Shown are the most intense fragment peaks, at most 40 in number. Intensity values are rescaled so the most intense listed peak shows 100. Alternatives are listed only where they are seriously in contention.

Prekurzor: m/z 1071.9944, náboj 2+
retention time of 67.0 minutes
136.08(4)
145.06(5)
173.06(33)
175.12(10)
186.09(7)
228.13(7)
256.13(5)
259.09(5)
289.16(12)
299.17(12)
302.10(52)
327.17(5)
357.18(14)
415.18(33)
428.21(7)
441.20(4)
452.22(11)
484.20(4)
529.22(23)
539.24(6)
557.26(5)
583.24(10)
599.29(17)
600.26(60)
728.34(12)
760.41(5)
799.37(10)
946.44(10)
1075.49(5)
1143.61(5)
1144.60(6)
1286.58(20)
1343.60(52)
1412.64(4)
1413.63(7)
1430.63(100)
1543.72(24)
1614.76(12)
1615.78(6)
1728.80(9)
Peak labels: 175.12 is y1, 289.16 is y2, 452.22 is y3, 599.29 is y4, 728.34 is y5, 799.37 is y6, 946.44 is y7, 1075.49 is y8, 1286.58 is y10, 1343.60 is y11, 1430.63 is y12, 1543.72 is y13, 1614.76 is y14, 1728.80 is y15, 173.06 is b1, 302.10 is b2, 415.18 is b3, 529.22 is b4, 600.26 is b5, 583.24 is b5-NH3, 145.06 is a1, 186.09 is int(NA), 228.13 is int(LN), 299.17 is int(LNA), 357.18 is int(ELN), 428.21 is int(ELNA), 136.08 is imm(Y)
First choice: (carb)-EELNAISGPNEFAEFYNR
Conf.: very strong
Monoisotopic mass: 2141.9654 Da
Precursor error: +4.1 ppm
Share of listed intensity explained: 90%
Backbone bonds with an ion: 16 of 17
Source protein: Splicing factor 3A subunit 3 (SF3A3, Q12874)
Protein positions: 70-87
Organism: Homo sapiens

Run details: organism=Homo sapiens. The peptides come from proteins digested with trypsin. Spectra were acquired by HCD fragmentation.